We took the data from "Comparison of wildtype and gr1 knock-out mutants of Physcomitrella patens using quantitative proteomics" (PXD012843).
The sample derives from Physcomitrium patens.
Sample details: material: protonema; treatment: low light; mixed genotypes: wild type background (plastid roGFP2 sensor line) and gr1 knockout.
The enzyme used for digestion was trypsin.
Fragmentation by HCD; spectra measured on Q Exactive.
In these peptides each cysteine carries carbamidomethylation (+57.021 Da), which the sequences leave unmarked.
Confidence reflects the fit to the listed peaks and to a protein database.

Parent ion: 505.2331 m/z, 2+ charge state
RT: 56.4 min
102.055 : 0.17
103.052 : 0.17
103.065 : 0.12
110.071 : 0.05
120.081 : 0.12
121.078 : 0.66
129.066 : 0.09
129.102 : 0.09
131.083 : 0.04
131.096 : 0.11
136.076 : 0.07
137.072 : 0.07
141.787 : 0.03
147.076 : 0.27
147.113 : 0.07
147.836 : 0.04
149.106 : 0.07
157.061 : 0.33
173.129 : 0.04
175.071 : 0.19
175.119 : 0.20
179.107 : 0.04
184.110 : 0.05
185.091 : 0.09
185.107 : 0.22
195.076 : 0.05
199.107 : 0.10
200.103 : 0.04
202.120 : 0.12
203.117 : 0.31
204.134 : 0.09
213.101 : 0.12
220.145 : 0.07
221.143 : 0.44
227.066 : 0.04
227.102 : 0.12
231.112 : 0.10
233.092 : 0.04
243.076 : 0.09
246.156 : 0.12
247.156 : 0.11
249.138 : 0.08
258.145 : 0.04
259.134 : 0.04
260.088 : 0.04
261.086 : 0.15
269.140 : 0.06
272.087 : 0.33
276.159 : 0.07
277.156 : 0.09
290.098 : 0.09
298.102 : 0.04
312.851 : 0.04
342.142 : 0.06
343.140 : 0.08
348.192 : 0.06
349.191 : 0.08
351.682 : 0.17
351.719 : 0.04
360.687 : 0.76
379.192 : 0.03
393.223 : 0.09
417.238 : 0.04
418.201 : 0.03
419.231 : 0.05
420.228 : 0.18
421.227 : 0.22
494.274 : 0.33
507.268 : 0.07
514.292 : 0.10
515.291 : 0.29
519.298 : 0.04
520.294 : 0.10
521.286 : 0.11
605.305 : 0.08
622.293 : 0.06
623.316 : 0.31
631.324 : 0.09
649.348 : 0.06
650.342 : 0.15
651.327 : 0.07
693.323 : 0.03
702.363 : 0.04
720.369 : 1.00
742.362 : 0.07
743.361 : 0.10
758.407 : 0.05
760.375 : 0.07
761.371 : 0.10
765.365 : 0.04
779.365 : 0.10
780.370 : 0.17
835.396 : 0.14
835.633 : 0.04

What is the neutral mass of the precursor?
By the relation M = (m/z − 1.00728) × 2, M is 1008.452 Da.

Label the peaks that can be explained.
175.119  y1
246.156  y2
393.223  y3
494.274  y4
623.316  y5
720.369  y6
360.687  y6^2
835.396  y7
418.201  y7^2
175.071  b2
290.098  b3
605.305  y5-18
702.363  y6-18
351.682  y6-18^2
157.061  b2-18
272.087  b3-18
147.076  a2
102.055  immonium E
120.081  immonium F

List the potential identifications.
SSDPETFAR
Probability: 99%

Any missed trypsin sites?
None.

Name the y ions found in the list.
y1, y2, y3, y4, y5, y6 and y7.

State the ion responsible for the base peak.
The peak at m/z 720.369 comes from y6, that is, the last 6 residues (PETFAR), charge 1+.

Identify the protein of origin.
Chlorophyll a-b binding protein, chloroplastic (PHYPADRAFT_124625, P20866), residues 87 to 95; the same sequence is also encoded elsewhere (other genes: 14).